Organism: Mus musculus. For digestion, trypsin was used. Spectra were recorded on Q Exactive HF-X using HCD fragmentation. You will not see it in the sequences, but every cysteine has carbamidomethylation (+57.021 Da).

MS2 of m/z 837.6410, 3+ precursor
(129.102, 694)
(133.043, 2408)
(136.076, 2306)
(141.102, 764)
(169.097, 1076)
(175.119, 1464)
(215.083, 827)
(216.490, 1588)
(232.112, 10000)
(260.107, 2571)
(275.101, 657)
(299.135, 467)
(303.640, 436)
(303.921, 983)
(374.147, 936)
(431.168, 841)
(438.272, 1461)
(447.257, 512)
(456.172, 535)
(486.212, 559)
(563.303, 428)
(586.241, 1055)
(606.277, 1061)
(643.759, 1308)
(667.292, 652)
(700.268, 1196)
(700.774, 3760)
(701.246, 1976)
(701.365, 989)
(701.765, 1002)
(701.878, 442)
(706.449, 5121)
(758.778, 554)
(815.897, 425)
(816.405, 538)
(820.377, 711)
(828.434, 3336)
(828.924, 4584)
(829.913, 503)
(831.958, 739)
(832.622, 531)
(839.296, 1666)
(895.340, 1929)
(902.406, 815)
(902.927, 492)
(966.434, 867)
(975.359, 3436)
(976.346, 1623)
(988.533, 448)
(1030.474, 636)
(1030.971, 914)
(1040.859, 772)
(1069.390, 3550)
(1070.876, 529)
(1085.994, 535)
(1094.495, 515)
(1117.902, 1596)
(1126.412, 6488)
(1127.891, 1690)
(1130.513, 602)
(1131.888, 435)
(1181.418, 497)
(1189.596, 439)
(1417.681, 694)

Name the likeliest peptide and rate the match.
CVNGMCICDDDYTGEDCRDR
Assignment confidence: 0.99

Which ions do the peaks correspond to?
m/z 133.043: a1
m/z 136.076: imm(Y)
m/z 175.119: y1
m/z 232.112: a2
m/z 260.107: b2
m/z 303.640: y4(2+)
m/z 374.147: b3
m/z 431.168: b4
m/z 586.241: y9(2+)
m/z 606.277: y4
m/z 643.759: y10(2+)
m/z 758.778: y12(2+)
m/z 831.958: prec-17(3+)
m/z 895.340: y14(2+)
m/z 975.359: y15(2+)
m/z 1040.859: y16(2+)
m/z 1069.390: y17(2+)
m/z 1117.902: y18-17(2+)
m/z 1126.412: y18(2+)